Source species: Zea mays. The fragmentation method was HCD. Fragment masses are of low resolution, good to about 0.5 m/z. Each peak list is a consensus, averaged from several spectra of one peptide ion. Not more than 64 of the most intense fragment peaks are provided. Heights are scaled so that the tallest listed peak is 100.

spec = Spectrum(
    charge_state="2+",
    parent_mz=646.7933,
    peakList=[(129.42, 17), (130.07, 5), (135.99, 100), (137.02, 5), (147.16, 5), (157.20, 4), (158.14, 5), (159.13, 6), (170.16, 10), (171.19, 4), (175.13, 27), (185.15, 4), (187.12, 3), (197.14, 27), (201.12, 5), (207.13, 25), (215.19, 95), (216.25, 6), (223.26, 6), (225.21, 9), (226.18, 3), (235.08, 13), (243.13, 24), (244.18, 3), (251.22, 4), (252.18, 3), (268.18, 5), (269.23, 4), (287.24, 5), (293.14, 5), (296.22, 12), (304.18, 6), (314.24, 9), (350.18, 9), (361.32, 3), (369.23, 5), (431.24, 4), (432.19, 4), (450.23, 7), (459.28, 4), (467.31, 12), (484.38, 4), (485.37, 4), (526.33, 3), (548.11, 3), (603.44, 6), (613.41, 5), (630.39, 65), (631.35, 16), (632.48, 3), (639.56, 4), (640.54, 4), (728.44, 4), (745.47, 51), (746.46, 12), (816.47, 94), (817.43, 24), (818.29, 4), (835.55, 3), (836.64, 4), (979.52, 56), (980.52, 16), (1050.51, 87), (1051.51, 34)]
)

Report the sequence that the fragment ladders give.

Precursor: m/z 646.7933; charge: 2+; neutral mass: 1291.572 Da.

From a start of water plus a proton (19.018), the y ions read from the C-terminal end:
y1 175.13: +156.11 = R
y2 304.18: +129.05 = E
y3 467.31: +163.13 = Y
y4 630.39: +163.08 = Y
y5 745.47: +115.08 = D
y6 816.47: +71.00 = A
y7 979.52: +163.05 = Y
y8 1050.51: +70.99 = A
From the final y ion to the whole peptide (MH+): 242.07 = possibly E + L/I, or K/Q + N

b ladder, read from the N-terminal end, beginning with a proton (1.007):
b2 243.13: +242.12 = possibly E + L/I, or K/Q + N
b3 314.24: +71.11 = A

So far the sequence reads <242.12>AYADYYER, with masses in place of the unread parts.

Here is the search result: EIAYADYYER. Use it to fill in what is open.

The gap of 242.12 is EI, calculated 242.127.
The peptide's calculated mass is 1291.572 Da.

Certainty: 99%
Ions assigned: immonium Y (135.99), y1-18 (157.20), y1-17 (158.14), y1 (175.13), a2 (215.19), b2-18 (225.21), b2 (243.13), y2-17 (287.24), b3-18 (296.22), y2 (304.18), b3 (314.24), y3-17 (450.23), b4-18 (459.28), y3 (467.31), y4-17 (613.41), y4 (630.39), y4 13C (631.35), y5-17 (728.44), y5 (745.47), y5 13C (746.46), y6 (816.47), y6 13C (817.43), y7 (979.52), y7 13C (980.52), y8 (1050.51), y8 13C (1051.51)